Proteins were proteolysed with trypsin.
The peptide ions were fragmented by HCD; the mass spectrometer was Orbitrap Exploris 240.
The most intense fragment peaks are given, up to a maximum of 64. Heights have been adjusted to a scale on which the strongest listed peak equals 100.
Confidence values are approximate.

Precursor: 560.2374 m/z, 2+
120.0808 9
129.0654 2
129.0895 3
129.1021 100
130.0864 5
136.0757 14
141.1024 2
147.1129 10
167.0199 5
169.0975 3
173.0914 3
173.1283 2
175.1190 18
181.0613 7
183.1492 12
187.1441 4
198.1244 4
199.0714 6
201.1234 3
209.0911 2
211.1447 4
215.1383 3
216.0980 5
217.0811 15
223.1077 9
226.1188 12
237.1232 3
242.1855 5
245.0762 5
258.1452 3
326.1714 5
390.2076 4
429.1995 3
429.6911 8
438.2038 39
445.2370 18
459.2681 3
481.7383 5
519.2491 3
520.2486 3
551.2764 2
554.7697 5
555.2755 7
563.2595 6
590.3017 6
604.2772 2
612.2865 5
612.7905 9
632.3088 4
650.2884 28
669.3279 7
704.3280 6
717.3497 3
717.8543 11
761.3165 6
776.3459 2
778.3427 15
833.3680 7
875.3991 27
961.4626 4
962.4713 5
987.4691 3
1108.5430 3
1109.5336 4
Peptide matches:
1) DEPQSSWDR [99%]
PTMs: none; Molecular formula: C46H66N14O19; Monoisotopic mass: 1118.4629 Da; Error: -2.3 ppm; Neutral mass: 1118.460 Da
Peak identities:
120.0808 9 none
129.0654 2 none
129.0895 3 none
129.1021 100 none
130.0864 5 none
136.0757 14 none
141.1024 2 none
147.1129 10 none
167.0199 5 none
169.0975 3 none
173.0914 3 none
173.1283 2 none
175.1190 18 y1
181.0613 7 none
183.1492 12 none
187.1441 4 none
198.1244 4 none
199.0714 6 none
201.1234 3 none
209.0911 2 none
211.1447 4 none
215.1383 3 none
216.0980 5 none
217.0811 15 a2
223.1077 9 none
226.1188 12 none
237.1232 3 none
242.1855 5 none
245.0762 5 b2
258.1452 3 none
326.1714 5 none
390.2076 4 none
429.1995 3 y7-18^2
429.6911 8 y7-17^2
438.2038 39 y7^2
445.2370 18 none
459.2681 3 none
481.7383 5 none
519.2491 3 none
520.2486 3 none
551.2764 2 none
554.7697 5 none
555.2755 7 none
563.2595 6 y4
590.3017 6 none
604.2772 2 none
612.2865 5 none
612.7905 9 none
632.3088 4 none
650.2884 28 y5
669.3279 7 none
704.3280 6 none
717.3497 3 none
717.8543 11 none
761.3165 6 y6-17
776.3459 2 none
778.3427 15 y6
833.3680 7 none
875.3991 27 y7
961.4626 4 none
962.4713 5 none
987.4691 3 none
1108.5430 3 none
1109.5336 4 none